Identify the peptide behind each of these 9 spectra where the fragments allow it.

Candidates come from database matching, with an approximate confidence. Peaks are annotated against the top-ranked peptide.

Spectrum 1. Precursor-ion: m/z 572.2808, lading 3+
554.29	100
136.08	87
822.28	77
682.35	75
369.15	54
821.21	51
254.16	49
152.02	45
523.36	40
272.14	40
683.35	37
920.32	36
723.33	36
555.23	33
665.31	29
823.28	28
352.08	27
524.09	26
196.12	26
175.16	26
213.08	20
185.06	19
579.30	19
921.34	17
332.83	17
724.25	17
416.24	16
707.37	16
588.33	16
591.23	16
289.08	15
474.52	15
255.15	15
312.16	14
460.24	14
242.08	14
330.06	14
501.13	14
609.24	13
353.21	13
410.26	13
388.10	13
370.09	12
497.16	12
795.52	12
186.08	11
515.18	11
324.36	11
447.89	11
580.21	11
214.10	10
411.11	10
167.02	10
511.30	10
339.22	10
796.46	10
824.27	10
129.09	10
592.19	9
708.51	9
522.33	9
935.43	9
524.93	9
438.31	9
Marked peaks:
554.29 y5
682.35 y6
369.15 y3
821.21 b7
254.16 b2
272.14 y2
683.35 y6 M+1
920.32 b8
723.33 b7-H3PO4
555.23 y5 M+1
175.16 y1
185.06 y3²⁺
921.34 b8 M+1
724.25 b7-H3PO4 M+1
591.23 b5-H2O
609.24 b5
370.09 y3 M+1
497.16 y4
795.52 y7
447.89 y8²⁺
511.30 b5-H3PO4
129.09 a1
522.33 b4
935.43 b9-H3PO4
Candidates: {"RPS[Phospho]TSPDVLQGQPPR": "tentative", "RPSTS[Phospho]PDVLQGQPPR": "tentative", "RPST[Phospho]SPDVLQGQPPR": "speculative"}
From protein: Ubiquitin-conjugating enzyme E2 J1 (Ube2j1, Q9JJZ4)

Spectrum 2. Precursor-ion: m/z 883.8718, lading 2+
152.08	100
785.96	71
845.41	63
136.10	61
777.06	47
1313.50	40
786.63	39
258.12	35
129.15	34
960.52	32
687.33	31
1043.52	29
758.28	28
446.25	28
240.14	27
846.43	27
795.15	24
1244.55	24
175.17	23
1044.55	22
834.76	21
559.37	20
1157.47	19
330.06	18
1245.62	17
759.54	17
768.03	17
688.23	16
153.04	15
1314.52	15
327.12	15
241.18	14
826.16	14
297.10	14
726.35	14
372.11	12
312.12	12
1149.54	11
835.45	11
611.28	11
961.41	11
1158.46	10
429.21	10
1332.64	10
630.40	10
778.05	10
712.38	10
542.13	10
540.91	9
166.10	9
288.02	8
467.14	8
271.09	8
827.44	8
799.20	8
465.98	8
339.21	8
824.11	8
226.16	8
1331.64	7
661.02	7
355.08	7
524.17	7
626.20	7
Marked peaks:
845.41 y9
258.12 b2
960.52 y10
687.33 y7
1043.52 y11-H3PO4
446.25 y4
240.14 b2-H2O
846.43 y9 M+1
1244.55 y13-H3PO4
175.17 y1
1044.55 y11-H3PO4 M+1
834.76 prec-H3PO4²⁺
559.37 y5
1157.47 y12-H3PO4
1245.62 y13-H3PO4 M+1
688.23 y7 M+1
327.12 b3-H3PO4
372.11 y3-NH3
961.41 y10 M+1
1158.46 y12-H3PO4 M+1
429.21 y4-NH3
630.40 y6
271.09 y2-NH3
827.44 y9-H2O
824.11 b7-H3PO4
626.20 b5
Candidates: {"KES[Phospho]SNT[Phospho]DSAGALGTLR": "fair", "KESS[Phospho]NT[Phospho]DSAGALGTLR": "speculative", "KES[Phospho]S[Phospho]NTDSAGALGTLR": "speculative"}
From protein: Nitric oxide synthase 3 (Nos3, P70313)

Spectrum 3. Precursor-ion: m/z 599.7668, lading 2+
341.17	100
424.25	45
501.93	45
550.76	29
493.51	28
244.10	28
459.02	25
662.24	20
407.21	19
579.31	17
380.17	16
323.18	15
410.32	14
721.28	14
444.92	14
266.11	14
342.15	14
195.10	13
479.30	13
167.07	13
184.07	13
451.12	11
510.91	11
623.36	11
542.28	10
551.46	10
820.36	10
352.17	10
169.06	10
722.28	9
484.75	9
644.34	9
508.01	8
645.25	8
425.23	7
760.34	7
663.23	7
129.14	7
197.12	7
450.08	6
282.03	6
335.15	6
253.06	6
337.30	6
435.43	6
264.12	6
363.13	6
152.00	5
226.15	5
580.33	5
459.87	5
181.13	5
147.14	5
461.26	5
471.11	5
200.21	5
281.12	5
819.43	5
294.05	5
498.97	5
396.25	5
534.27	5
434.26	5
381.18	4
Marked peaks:
341.17 y3
424.25 y4-H3PO4
550.76 prec-H3PO4²⁺
244.10 y2
579.31 b6-H3PO4
380.17 b4-H3PO4
323.18 y3-H2O
721.28 y6
184.07 b2-H3PO4
451.12 b5-H3PO4
623.36 y6-H3PO4
820.36 y7
425.23 y4-H3PO4 M+1
760.34 b7-H3PO4
129.14 y1-H2O
450.08 a4
282.03 b2
264.12 b2-H2O
226.15 y2-H2O
580.33 b6-H3PO4 M+1
147.14 y1
461.26 b4-NH3
281.12 b3-H3PO4
819.43 y8-H3PO4
381.18 b4-H3PO4 M+1
Candidates: {"NS[Phospho]PVAKT[Phospho]PPK": "firm"}
Bond coverage: 6 of 9
From protein: Eukaryotic translation initiation factor 4E-binding protein 1 (Eif4ebp1, Q60876)

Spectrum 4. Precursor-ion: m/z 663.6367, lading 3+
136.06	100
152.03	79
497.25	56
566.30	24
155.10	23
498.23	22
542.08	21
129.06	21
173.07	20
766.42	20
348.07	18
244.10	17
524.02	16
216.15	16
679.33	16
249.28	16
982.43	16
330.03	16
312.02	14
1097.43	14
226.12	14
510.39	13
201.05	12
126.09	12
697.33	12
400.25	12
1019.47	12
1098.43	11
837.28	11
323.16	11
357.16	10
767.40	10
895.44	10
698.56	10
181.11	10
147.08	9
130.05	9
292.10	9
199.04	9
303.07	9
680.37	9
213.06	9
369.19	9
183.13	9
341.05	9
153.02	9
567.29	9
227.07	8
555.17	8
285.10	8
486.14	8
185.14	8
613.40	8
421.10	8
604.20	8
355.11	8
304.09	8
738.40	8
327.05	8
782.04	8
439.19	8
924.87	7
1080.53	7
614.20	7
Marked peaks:
136.06 Y immonium
152.03 y2²⁺
497.25 y4 or y8²⁺
566.30 y5-H3PO4
129.06 y1-H2O
173.07 a2
766.42 y7-H3PO4 or a7
679.33 y6-H3PO4
249.28 y4²⁺
201.05 b2
400.25 y3
147.08 y1
303.07 y2
680.37 y6-H3PO4 M+1
183.13 b2-H2O
567.29 y5-H3PO4 M+1
486.14 b5-NH3
613.40 y11-H3PO4²⁺
782.04 y14-H3PO4²⁺
1080.53 y9
Candidates: {"LSQSSYQDSESLS[Phospho]PPRK": "fair", "LSQSSYQDSES[Phospho]LSPPRK": "speculative"}
From protein: Lamina-associated polypeptide 2, isoforms alpha/zeta (Tmpo, Q61033)

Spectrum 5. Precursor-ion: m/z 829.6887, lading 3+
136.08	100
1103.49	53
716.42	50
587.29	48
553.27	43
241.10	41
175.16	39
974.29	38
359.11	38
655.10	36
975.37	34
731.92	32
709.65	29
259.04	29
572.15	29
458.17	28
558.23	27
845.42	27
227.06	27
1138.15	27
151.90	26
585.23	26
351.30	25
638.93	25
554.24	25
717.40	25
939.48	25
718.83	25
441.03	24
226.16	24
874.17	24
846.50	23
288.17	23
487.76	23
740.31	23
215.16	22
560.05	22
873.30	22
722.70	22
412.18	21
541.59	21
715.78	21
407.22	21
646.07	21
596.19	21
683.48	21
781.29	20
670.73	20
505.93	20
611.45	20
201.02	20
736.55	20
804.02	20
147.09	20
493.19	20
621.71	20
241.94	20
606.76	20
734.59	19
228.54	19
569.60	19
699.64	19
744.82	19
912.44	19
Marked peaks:
1103.49 y9
716.42 y6
587.29 y5
175.16 y1
974.29 y8
359.11 y3
458.17 y4
845.42 y7
1138.15 b11
717.40 y6 M+1
288.17 y2
487.76 y8²⁺
740.31 y12²⁺
215.16 a2
569.60 b11²⁺
912.44 b9
Candidates: {"ELGDS[Phospho]SGEGPEFVEEEEEVALR": "tentative", "ELGDSS[Phospho]GEGPEFVEEEEEVALR": "tentative"}
From protein: Chromodomain-helicase-DNA-binding protein 4 (Chd4, Q6PDQ2)

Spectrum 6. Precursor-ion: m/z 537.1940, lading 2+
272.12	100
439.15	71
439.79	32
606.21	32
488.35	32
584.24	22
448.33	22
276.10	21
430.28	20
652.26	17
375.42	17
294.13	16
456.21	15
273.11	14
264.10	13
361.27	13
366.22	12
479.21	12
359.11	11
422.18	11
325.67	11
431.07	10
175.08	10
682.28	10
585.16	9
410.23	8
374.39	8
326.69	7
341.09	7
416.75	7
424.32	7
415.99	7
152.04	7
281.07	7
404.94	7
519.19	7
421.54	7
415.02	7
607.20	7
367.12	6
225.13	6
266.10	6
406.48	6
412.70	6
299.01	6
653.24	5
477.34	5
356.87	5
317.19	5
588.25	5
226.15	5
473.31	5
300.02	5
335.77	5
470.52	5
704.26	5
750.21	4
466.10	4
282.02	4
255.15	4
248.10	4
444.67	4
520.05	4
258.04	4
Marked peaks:
439.15 y3
606.21 y4
488.35 prec-H3PO4²⁺
276.10 y2
652.26 y6-H3PO4
422.18 y3-NH3
175.08 y1
653.24 y6-H3PO4 M+1
588.25 y4-H2O
750.21 y6
Candidates: {"S[Phospho]RGSS[Phospho]YTR": "fair", "S[Phospho]RGSSYT[Phospho]R": "speculative", "S[Phospho]RGS[Phospho]SYTR": "speculative"}

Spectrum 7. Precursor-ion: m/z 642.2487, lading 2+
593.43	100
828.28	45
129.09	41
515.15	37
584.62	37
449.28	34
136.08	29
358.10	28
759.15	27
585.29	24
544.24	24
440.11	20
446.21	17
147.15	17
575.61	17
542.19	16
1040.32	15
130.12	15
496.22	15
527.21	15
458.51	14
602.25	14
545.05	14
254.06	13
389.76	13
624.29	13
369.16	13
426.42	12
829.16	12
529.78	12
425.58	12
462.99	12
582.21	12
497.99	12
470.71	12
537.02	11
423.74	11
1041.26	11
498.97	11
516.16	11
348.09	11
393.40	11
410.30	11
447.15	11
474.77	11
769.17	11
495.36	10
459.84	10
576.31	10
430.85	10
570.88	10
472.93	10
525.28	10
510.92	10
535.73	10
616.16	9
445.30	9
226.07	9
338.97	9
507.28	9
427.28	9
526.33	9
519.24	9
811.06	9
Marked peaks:
593.43 prec-H3PO4²⁺
828.28 b7-H3PO4
129.09 a1
515.15 b4
358.10 y3
759.15 b6
147.15 y1
542.19 y5-H3PO4
254.06 b2-NH3
829.16 b7-H3PO4 M+1
516.16 b4 M+1
769.17 y6
525.28 y4
Candidates: {"RNEDEDS[Phospho]PNK": "firm"}
Bond coverage: 4 of 9
From protein: Large ribosomal subunit protein eL31 (Rpl31, P62900)

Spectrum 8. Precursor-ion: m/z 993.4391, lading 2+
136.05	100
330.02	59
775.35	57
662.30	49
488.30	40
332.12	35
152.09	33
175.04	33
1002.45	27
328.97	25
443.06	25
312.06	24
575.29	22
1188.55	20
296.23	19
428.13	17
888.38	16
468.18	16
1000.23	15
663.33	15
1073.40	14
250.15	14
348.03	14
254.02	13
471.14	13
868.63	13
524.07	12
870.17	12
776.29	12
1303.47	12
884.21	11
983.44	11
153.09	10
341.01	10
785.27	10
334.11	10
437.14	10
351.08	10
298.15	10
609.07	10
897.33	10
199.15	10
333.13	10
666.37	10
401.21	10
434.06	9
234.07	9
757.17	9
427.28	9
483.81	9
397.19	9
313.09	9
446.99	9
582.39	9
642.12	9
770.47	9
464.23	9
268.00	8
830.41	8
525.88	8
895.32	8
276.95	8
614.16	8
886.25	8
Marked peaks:
775.35 y7
662.30 y6
488.30 y4
175.04 y1
1002.45 y9
575.29 y5
1188.55 y11
296.23 b3-H2O
888.38 y8
663.33 y6 M+1
1073.40 y10
471.14 y4-NH3
776.29 y7 M+1
1303.47 y12
199.15 a2
401.21 b4
895.32 b8-H2O
886.25 b9-H3PO4
Candidates: {"LLSSS[Phospho]DDDANILSSPTDR": "tentative", "LLS[Phospho]SSDDDANILSSPTDR": "speculative", "LLSS[Phospho]SDDDANILSSPTDR": "speculative"}
From protein: Mediator of RNA polymerase II transcription subunit 24 (Med24, Q99K74)

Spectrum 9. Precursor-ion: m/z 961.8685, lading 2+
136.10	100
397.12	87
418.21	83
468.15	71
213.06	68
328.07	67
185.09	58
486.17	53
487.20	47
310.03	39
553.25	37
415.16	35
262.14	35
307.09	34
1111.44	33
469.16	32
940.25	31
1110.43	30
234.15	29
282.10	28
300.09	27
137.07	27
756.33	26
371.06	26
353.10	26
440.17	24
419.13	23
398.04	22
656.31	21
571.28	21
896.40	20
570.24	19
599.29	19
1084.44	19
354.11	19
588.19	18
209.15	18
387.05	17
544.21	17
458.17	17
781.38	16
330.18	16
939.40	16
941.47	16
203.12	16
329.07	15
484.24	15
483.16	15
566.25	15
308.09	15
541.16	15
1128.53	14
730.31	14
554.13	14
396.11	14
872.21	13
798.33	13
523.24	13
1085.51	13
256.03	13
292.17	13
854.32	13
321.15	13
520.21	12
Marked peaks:
397.12 b4-H2O
418.21 y4
468.15 b5-H2O
213.06 b2
328.07 b3
185.09 a2
486.17 b5
310.03 b3-H2O
415.16 b4
234.15 y2
300.09 a3
419.13 y4 M+1
398.04 b4-H2O M+1
656.31 b7
571.28 a6
599.29 b6
588.19 y6-H3PO4
387.05 a4
458.17 a5
872.21 y8
798.33 y7-NH3 or y15²⁺
854.32 y8-H2O
321.15 y3
Candidates: {"DPDSALGIS[Phospho]DGETS[Phospho]PSSK": "good", "DPDSALGISDGET[Phospho]S[Phospho]PSSK": "speculative"}
Bond coverage: 10 of 17
From protein: Cordon-bleu protein-like 1 (Cobll1, Q3UMF0)

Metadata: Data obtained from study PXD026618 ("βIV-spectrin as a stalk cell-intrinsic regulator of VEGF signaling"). The sample derives from Mus musculus. Instrument of acquisition: Orbitrap Fusion Lumos. Expect fragment mass errors of up to 0.5 m/z.